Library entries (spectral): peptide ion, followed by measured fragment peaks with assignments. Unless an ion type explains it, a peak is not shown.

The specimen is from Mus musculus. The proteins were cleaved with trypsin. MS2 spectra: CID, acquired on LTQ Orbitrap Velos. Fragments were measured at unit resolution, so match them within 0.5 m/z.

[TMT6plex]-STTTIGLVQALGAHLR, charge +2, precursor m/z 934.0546
1134.63   100 <y11> / 903.78   96 <b7> / 964.65   40 <y9> /
790.40   40 <b6> / 1002.49   33 <b8> / 1135.70   31 <y11 iso1> /
865.40   31 <y8> / 1201.58   26 <b10> / 924.91   25 <parent-H2O²⁺> /
733.49   25 <b5> / 620.42   25 <b4> / 1247.70   23 <y12> /
1314.73   21 <b11> / 737.44   20 <y7> / 705.47   20 <a5> /
1449.78   19 <y14> / 1348.78   18 <y13> / 904.73   18 <b7 iso1> /
553.31   17 <y5> / 666.42   16 <y6> / 1442.89   16 <b13>
Assignment confidence: 0.99

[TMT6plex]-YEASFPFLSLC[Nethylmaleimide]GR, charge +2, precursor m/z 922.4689
1017.47   100 <y8> / 1322.55   52 <y11> / 827.37   48 <b5> /
1451.64   40 <y12> / 1251.50   39 <y10> / 1164.54   35 <y9> /
913.46   31 <parent-H2O²⁺> / 1184.45   30 <b8> / 593.36   30 <b3> /
522.23   29 <b2> / 1018.47   27 <y8 iso1> / 680.26   24 <b4> /
1323.61   24 <y11 iso1> / 393.21   23 <b1> / 1252.60   19 <y10 iso1> /
799.41   17 <a5> / 660.22   16 <y5>
Assignment confidence: 0.99

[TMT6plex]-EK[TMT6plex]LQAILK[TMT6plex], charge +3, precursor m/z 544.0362
479.38   100 <b4²⁺> / 514.94   95 <b5²⁺> / 698.45   88 <b2-H2O> /
376.28   53 <y1> / 489.46   52 <y2> / 571.57   51 <b6²⁺> /
538.30   40 <parent-H2O³⁺> / 602.56   40 <y3> / 673.44   35 <y4> /
636.61   29 <y7²⁺> / 415.41   23 <b3²⁺> / 401.36   14 <y5²⁺>
Assignment confidence: 0.99